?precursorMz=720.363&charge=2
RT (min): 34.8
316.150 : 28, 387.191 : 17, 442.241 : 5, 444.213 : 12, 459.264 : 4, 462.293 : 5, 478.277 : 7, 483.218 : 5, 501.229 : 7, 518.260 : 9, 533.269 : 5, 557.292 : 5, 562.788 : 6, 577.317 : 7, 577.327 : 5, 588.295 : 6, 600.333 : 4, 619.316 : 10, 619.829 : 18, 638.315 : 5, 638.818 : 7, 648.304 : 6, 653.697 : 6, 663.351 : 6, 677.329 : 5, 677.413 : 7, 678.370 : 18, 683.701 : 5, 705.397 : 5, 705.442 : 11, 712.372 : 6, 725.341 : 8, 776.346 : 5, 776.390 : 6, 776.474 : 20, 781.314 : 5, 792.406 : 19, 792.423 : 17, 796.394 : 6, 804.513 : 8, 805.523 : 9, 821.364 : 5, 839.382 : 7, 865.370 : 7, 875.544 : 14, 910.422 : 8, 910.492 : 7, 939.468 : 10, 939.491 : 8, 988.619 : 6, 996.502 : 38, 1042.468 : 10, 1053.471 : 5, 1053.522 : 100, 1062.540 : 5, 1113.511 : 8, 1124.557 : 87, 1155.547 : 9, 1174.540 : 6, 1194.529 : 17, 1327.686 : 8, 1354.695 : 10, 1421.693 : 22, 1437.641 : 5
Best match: SDLAGGFNTDTTLK
Reliability: confident, 99%
Mods: none; Formula: C61H98N16O24; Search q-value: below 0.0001; Observed mass: 1438.711 Da; Order taken from the database: S1-D2, T11-K14
Peak annotations: 316.15 -> b3, 387.19 -> b4, 444.21 -> b5, 462.29 -> y4, 483.22 -> b6-H2O, 501.23 -> b6, 518.26 -> y10-H2O^2+, 562.79 -> y11^2+, 577.32 -> y5, 619.32 -> y12^2+, 648.30 -> b7, 678.37 -> y6, 792.41 -> y7, 939.47 -> y8, 996.50 -> y9, 1053.52 -> y10, 1124.56 -> y11

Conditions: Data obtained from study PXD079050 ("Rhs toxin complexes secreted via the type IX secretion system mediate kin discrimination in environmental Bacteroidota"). The sample derives from Chryseobacterium nematophagum. Sample conditions: material: culture supernatant (secreted proteins); genotype: wild type; time: overnight culture; extract: TCA precipitation. Proteins were proteolysed with trypsin. For these measurements the instrument was timsTOF HT.